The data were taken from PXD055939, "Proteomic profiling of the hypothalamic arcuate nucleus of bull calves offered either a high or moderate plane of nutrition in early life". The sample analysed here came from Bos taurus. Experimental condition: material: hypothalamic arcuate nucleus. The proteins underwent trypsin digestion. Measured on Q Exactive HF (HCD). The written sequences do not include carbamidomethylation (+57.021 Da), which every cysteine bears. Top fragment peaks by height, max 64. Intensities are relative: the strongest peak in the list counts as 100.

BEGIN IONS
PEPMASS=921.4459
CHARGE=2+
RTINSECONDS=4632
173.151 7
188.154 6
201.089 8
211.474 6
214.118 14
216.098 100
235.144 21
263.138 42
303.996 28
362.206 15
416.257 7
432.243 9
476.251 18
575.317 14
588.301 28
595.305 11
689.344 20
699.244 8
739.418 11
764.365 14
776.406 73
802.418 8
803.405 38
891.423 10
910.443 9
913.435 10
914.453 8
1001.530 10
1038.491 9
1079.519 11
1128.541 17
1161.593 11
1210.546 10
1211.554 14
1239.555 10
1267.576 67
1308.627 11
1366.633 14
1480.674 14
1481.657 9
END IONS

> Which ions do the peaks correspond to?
{"776.406": "y(7)", "891.423": "y(8)", "1038.491": "y(9)", "1210.546": "y(11)", "1267.576": "y(12)", "1366.633": "y(13)", "1480.674": "y(14)", "263.138": "b(2)", "362.206": "b(3)", "476.251": "b(4)", "575.317": "b(5)", "235.144": "a(2)", "214.118": "internal-VN", "1211.554": "y(11) 13C"}

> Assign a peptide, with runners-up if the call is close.
VYVNVGGDFDPATGQFR
Match confidence: 0.99
Looks chimeric with: LTDFGFCAQITPEQSK/2 at m/z 921.44, with y(5) 588.301, y(6) 689.344, y(9) 1001.530, y(11) 1308.627